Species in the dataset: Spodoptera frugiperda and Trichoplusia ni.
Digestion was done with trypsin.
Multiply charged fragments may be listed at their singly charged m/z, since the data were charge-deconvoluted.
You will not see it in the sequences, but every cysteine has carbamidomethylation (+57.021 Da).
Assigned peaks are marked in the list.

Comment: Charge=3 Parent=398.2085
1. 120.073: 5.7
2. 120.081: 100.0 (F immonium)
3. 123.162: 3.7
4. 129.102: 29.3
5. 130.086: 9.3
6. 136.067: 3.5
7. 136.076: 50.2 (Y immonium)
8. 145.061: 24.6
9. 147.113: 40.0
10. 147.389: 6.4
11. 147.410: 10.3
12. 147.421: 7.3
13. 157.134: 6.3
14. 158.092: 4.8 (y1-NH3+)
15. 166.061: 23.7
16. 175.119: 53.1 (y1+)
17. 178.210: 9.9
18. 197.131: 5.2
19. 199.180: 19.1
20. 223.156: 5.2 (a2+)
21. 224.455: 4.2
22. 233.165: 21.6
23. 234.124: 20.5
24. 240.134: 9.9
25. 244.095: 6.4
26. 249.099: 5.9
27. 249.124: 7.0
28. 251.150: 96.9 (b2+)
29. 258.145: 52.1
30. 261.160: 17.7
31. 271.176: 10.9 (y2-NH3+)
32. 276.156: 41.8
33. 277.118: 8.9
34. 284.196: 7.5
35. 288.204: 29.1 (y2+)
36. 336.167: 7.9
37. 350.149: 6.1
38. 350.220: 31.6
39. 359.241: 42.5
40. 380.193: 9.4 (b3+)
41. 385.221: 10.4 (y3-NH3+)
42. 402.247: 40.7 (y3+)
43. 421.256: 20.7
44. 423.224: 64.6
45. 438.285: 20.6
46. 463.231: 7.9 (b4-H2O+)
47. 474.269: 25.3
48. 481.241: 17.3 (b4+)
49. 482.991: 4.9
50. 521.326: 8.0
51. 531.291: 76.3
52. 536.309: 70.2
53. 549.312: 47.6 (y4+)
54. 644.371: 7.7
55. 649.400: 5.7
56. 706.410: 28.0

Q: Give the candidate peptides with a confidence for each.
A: LHETYFNLR 0.99

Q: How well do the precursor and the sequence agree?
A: 0.0 ppm, based on a calculated m/z of 398.2085.

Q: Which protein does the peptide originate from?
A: Uncharacterized protein LOC118281559 isoform X1 (LOC118281559, A0A9R0DK15, Spodoptera frugiperda), residues 227 to 235; it is shared, with other genes numbering 2.

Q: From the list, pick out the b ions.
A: b2, b3 and b4.

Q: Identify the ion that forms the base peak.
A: What appears at m/z 120.081 is F immonium, namely the immonium ion of phenylalanine.